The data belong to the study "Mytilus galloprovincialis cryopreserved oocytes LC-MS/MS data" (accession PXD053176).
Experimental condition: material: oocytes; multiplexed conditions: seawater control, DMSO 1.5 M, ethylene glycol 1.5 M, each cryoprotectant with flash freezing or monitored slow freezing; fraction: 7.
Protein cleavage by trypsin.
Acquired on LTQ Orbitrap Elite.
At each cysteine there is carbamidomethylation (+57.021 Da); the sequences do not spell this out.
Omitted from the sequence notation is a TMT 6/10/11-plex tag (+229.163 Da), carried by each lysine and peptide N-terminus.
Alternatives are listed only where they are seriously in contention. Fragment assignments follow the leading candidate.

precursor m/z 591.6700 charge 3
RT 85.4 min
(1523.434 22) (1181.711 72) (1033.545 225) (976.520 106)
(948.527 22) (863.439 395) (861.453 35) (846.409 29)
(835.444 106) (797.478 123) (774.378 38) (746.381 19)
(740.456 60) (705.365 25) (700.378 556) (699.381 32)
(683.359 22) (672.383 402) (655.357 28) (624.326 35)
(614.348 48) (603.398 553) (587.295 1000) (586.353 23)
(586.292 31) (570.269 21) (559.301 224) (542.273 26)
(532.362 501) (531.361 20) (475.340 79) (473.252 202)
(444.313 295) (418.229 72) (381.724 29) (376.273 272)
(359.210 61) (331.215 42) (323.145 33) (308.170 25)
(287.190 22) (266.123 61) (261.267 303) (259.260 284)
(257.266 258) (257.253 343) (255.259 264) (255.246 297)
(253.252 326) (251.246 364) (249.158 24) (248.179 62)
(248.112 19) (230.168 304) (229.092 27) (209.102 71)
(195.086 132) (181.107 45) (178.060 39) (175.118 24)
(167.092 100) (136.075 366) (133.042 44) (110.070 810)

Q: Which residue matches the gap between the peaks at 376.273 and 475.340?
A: The two peaks differ by 99.067; this matches valine (V), residue mass 99.068.

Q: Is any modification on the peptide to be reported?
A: No, there is none to report.

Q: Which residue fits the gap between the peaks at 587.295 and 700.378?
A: The difference is 113.083, which corresponds to leucine or isoleucine (L/I), residue mass 113.084.

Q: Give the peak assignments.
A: 376.273 is y_1 +K, 475.340 is y_2 +V, 532.362 is y_3 +G, 603.398 is y_4 +A, 740.456 is y_5 +H, 797.478 is y_6 +G, 359.210 is b_1 +E, 473.252 is b_2 +N, 587.295 is b_3 +N, 700.378 is b_4 +I, 863.439 is b_5 +Y, 976.520 is b_6 +L, 1033.545 is b_7 +G, 570.269 is b_3-NH3, 846.409 is b_5-NH3, 331.215 is a_1, 559.301 is a_3, 672.383 is a_4, 835.444 is a_5, 948.527 is a_6, 167.092 is int. GH-CO, 181.107 is int. HA-CO, 195.086 is int. GH, 209.102 is int. HA, 229.092 is int. NN, 266.123 is int. GHA, 308.170 is int. LGH, 323.145 is int. GHAG, 110.070 is immonium H, 136.075 is immonium Y, 230.168 is intact tag

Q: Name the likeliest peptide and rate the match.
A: ENNIYLGHAGVK 99%

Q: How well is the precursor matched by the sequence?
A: m/z calculated: 591.6735. Resulting error: -5.9 ppm.

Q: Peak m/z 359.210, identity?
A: The m/z 359.210 peak is b_1, meaning the first residue (E), charge 1+.

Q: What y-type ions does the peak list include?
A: y1, y2, y3, y4, y5 and y6.